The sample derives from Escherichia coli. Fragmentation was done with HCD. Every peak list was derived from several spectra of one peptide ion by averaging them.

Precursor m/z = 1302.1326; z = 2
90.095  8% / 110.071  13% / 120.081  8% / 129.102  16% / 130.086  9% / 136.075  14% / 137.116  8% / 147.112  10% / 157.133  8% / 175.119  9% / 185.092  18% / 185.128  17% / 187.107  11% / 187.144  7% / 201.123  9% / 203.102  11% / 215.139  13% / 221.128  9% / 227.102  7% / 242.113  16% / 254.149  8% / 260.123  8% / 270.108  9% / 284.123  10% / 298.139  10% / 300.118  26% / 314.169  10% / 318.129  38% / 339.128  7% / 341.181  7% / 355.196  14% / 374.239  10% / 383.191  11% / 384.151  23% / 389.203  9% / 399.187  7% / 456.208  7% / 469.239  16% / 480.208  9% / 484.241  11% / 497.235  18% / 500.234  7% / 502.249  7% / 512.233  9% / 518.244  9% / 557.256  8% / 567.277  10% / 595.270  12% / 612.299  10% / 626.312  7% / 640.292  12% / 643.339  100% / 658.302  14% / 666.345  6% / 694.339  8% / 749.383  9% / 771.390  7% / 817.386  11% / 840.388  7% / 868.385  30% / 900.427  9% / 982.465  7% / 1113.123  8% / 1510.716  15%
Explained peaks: 129.102 = y1-H2O, 130.086 = y1-NH3, 147.112 = y1, 185.092 = b2-H2O, 203.102 = b2, 242.113 = TGT-H2O internal, 260.123 = TGT internal, 270.108 = PGD internal, 284.123 = PEG internal, 300.118 = b3-H2O, 318.129 = b3, 374.239 = y3, 383.191 = PEGV internal, 384.151 = PGDN internal, 399.187 = b4-H2O, 497.235 = PGDNI internal, 500.234 = b5-H2O, 512.233 = PEGVE internal, 518.244 = b5, 557.256 = b6-H2O, 626.312 = y6-NH3, 643.339 = y6, 658.302 = b7-H2O, 771.390 = b8-H2O, 900.427 = b9-H2O
Interpretation: TTDVTGTIELPEGVEM(+57.02)VMPGDNIK
Estimated confidence: 50%
Lower-ranked matches: TTDVTGTIELPEGVEMVM(+57.02)PGDNIK [30%]